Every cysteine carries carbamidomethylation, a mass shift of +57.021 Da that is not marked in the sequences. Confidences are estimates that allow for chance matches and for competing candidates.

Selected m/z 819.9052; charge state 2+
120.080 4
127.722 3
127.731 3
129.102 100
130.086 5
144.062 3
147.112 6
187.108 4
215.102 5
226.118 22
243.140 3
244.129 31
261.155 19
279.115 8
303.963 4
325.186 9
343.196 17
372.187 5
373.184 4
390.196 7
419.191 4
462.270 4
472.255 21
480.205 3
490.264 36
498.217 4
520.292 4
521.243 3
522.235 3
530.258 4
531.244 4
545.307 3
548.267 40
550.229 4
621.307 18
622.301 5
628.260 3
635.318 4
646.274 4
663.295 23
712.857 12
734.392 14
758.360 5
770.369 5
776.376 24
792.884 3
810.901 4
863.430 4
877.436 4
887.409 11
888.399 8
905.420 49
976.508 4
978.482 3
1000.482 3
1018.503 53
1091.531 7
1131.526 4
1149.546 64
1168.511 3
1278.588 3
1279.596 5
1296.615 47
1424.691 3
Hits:
1) VDKFMIELDGTENK | 0.99
Modifications: none
Calculated monoisotopic mass: 1637.7971 Da
Error: -0.7 ppm
Intensity explained: 89%
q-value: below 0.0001
Protein: Beta-enolase (Eno3, P21550)
Annotated peaks:
120.080  Imm-F
129.102  y1-H2O+
130.086  y1-NH3+
147.112  y1+
187.108  a2+
215.102  b2+
244.129  y2-NH3+
261.155  y2+
279.115  int FM
325.186  b3-H2O+
343.196  b3+
372.187  y3-H2O+
390.196  y3+
462.270  a4+
472.255  b4-H2O+
490.264  b4+
520.292  int KFMI
521.243  int FMIE
522.235  int DKFM
530.258  y5-H2O+
531.244  y5-NH3+
548.267  y5+
621.307  b5+
646.274  y6-NH3+
663.295  y6+
712.857  y12++
734.392  b6+
758.360  y7-H2O+
770.369  y13++
776.376  y7+
810.901  prec-H2O++
863.430  b7+
887.409  y8-H2O+
888.399  y8-NH3+
905.420  y8+
976.508  b8+
1000.482  y9-H2O+
1018.503  y9+
1091.531  b9+
1131.526  b10-NH3+
1149.546  y10+
1278.588  y11-H2O+
1279.596  y11-NH3+
1296.615  y11+
1424.691  y12+

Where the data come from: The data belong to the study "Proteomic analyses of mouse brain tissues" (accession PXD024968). The sample comes from Mus musculus. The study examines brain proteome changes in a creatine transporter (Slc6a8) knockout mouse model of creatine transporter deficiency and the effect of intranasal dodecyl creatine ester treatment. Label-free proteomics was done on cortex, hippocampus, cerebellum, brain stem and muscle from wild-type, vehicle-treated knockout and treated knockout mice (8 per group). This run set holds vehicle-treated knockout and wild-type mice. Digest: trypsin. Peptides were fragmented with HCD and the spectra were recorded on Q Exactive HF.